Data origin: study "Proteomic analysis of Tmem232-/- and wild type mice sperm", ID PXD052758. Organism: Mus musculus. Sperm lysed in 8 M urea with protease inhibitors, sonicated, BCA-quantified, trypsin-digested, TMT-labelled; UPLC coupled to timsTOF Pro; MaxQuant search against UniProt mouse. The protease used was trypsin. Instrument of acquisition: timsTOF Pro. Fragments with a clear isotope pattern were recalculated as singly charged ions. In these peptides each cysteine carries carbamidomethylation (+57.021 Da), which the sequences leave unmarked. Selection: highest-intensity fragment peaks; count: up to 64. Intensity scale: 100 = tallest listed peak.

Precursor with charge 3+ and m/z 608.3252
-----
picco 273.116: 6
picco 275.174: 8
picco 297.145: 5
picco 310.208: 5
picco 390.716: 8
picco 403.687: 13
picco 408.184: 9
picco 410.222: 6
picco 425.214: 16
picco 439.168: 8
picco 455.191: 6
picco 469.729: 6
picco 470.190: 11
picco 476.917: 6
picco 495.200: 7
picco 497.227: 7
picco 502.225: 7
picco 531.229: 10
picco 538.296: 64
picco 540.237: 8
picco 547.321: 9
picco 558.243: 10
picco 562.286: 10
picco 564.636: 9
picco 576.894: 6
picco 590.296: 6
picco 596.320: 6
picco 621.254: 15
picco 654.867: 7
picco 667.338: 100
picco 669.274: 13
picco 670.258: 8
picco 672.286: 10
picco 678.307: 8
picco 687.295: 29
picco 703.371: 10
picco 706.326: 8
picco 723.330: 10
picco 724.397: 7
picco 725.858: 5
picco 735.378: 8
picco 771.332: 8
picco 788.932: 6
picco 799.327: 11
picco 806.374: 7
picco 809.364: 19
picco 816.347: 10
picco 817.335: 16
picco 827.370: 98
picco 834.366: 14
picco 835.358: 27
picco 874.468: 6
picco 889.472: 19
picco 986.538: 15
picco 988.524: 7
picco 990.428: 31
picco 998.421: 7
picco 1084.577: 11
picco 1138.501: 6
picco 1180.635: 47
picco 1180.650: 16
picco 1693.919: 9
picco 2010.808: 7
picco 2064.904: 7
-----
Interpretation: GGGTLEKPPPGEGVTLWK
Estimated probability: 90%
Modified residues: none
Theoretical neutral mass: 1821.9625 Da
Precursor mass error: -4.8 ppm
From protein: Tektin-like protein 1 (Tektl1, Q9D4K7)
Species: Mus musculus
Neutral mass: 1821.954 Da
Order not shown by the fragments: G1-T4, L5-E6, G11-V14, T15-K18
Assigned peaks: 273.116: b4; 410.222: b9-H2O 2+; 497.227: b6-H2O; 547.321: y4; 654.867: y12 2+; 874.468: y17-H2O 2+; 889.472: y8; 986.538: y9; 1180.635: y11